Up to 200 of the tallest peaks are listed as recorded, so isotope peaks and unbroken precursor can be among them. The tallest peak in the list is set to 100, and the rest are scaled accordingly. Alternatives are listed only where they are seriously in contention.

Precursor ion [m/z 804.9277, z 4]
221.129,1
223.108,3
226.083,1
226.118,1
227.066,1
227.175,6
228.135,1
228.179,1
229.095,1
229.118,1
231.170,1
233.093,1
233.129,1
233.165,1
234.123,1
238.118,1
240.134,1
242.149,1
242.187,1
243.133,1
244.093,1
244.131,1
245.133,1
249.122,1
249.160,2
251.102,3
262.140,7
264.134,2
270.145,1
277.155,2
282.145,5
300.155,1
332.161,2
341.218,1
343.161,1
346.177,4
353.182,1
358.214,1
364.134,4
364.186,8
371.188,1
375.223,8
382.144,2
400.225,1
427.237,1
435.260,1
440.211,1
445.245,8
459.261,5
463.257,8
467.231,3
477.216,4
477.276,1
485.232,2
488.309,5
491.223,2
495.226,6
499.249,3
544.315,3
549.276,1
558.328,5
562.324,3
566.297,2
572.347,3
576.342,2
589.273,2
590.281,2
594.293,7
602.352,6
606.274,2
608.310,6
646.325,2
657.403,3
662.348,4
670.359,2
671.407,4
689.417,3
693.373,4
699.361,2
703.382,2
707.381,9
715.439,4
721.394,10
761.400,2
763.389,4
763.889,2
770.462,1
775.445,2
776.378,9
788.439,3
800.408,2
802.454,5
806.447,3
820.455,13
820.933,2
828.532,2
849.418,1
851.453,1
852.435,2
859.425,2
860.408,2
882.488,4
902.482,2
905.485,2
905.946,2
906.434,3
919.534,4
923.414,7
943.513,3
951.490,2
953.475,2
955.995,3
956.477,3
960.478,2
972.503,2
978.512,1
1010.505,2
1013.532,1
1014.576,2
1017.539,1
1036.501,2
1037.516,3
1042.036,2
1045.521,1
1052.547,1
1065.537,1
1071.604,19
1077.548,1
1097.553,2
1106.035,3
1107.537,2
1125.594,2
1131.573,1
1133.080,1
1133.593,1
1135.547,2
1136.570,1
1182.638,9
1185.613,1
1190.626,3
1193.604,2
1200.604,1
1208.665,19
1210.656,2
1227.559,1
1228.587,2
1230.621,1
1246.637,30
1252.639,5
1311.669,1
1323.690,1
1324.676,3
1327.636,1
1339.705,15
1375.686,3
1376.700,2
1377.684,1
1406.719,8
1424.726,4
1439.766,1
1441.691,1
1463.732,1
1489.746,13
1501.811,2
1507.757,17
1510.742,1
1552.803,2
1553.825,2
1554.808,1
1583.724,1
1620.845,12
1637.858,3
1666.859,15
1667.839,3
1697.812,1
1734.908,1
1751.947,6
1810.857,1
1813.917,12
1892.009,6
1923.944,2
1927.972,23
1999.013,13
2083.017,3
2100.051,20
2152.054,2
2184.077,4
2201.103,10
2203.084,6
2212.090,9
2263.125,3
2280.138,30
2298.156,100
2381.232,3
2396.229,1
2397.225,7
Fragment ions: y2 +DK at 262.140 | y3 +L at 375.223 | y4 +L at 488.309 | y5 +N at 602.352 | y6 +L at 715.439 | y9 +GEL at 1014.576 | y10 +G at 1071.604 | y11 +H at 1208.665 | y12 +M at 1339.705 | y12 2+ at 670.359 | y14 +NV at 1552.803 | y15 +N at 1666.859 | y16 +F at 1813.917 | y17 +N at 1927.972 | y18 +A at 1999.013 | y19 +T at 2100.051 | y20 +T at 2201.103 | y21 +P at 2298.156 | y22 +V at 2397.225 | b2 +LL at 227.175 | b3 +M at 358.214 | b4 +S at 445.245 | b5 +Y at 608.310 | b6 +L at 721.394 | b7 +V at 820.455 | b8 +V at 919.534 | b20 at 2203.084 | y2-H2O at 244.131 | y19-NH3 at 2083.017 | y20-NH3 at 2184.077 | y21-H2O at 2280.138 | b4-H2O at 427.237 | b6-H2O at 703.382 | b7-H2O at 802.454 | SY-CO internal at 223.108 | GGE-H2O internal at 226.083 | LN internal at 228.135 | NN internal at 229.095 | LD internal at 229.118 | SY-H2O internal at 233.093 | EL internal at 243.133 | GGE internal at 244.093 | LM internal at 245.133 | YL-CO internal at 249.160 | SY internal at 251.102 | YL internal at 277.155 | PTT-H2O internal at 282.145 | PTT internal at 300.155 | LLN internal at 341.218 | SYL-H2O internal at 346.177 | MSY-H2O internal at 364.134 | SYL internal at 364.186 | MSY internal at 382.144 | SYLV internal at 463.257 | PTTAN internal at 485.232 | LMSY internal at 495.226 | b2 13C at 228.179
Candidate: LLMSYLVVPTTANFNNVMHGGELLNLLDK - high, 99%
Modified residues: none; Chemical formula: C145H234N36O42S2; Error: +2.9 ppm; Share of listed intensity explained: 54%; Measured neutral mass: 3215.682 Da; Order not shown by the fragments: N16-V17, G21-L23, D28-K29

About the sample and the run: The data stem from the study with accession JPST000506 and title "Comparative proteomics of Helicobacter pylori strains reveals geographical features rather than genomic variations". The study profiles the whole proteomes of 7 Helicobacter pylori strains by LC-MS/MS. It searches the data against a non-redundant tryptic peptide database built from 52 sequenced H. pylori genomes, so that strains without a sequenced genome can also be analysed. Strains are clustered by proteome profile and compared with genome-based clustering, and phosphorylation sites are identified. Sample details: organism: Helicobacter pylori. Peptides were generated by digestion with trypsin.